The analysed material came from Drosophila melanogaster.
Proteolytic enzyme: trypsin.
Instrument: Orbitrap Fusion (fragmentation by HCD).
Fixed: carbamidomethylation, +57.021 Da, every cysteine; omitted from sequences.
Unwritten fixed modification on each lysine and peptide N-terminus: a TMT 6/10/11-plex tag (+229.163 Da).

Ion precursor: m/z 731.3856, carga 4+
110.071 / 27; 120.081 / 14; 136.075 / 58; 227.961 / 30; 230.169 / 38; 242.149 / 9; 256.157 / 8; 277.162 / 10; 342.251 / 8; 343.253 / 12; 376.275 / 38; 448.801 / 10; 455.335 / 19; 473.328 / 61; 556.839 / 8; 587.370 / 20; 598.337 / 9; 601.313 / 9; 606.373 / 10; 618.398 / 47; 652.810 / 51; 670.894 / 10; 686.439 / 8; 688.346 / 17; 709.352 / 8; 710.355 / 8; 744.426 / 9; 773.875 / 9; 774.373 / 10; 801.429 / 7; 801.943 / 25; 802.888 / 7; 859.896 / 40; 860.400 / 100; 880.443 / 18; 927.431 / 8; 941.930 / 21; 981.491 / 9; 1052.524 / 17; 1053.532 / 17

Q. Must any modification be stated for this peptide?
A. None.

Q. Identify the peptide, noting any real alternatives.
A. NEQSIYENIDFEVSEYKK - 0.99

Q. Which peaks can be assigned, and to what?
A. y1 = 376.275 | y3++ = 448.801 | y5++ = 556.839 | y6++ = 606.373 | y7++ = 670.894 | y8++ = 744.426 | y9++ = 801.943 | b3 = 601.313 | b4 = 688.346 | b5 = 801.429 | Imm-F = 120.081 | Imm-Y = 136.075 | intact tag = 230.169
Probably co-isolated: AYMGIDTAHDLEGDYILQVNPK/4 at m/z 731.13, with y2 = 473.328 | y3 = 587.370 | y4 = 686.439 | b6 = 880.443 | b7 = 981.491 | b8 = 1052.524